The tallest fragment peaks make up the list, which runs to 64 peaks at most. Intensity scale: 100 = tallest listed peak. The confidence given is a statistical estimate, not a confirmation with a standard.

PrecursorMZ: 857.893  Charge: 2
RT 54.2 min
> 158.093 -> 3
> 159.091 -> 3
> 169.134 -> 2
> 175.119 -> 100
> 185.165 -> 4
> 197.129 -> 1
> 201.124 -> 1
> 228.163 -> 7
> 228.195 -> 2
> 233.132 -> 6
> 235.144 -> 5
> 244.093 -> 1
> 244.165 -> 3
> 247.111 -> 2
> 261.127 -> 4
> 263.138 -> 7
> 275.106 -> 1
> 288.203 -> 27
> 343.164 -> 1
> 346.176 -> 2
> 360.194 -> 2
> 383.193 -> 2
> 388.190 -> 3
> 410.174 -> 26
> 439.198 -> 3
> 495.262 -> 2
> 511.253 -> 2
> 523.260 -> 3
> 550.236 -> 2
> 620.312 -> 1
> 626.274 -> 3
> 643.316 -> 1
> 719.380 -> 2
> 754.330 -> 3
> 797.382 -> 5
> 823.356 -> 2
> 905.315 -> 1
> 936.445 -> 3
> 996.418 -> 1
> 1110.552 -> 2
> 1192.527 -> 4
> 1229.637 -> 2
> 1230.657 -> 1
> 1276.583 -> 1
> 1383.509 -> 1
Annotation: {"175.119": "y1", "288.203": "y2", "439.198": "y3", "1192.527": "y10", "263.138": "b2", "410.174": "b3", "523.260": "b4", "620.312": "b5", "719.380": "b6", "1276.583": "b11", "158.093": "y1-NH3", "346.176": "b3-CH4SO", "235.144": "a2", "495.262": "a4", "169.134": "PV-CO internal", "197.129": "PV internal", "233.132": "M(ox)L-CO internal", "244.093": "DQ internal", "247.111": "VM(ox) internal", "261.127": "M(ox)L internal", "360.194": "VM(ox)L internal", "383.193": "PVAD internal", "511.253": "PVADQ internal", "626.274": "PVADQD internal"}
Potential peptides:
1) YVM(ox)LPVADQDQC(triox)IR - good
Elemental formula: C71H115N19O26S2; Share of listed intensity explained: 81%; Backbone bonds with an ion: 8 of 13; Source protein: Haptoglobin (HP, P00738); Precursor neutral mass: 1713.771 Da

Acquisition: The biological source of the sample is Homo sapiens. Digestion was done with trypsin. The experiment used HCD for fragmentation.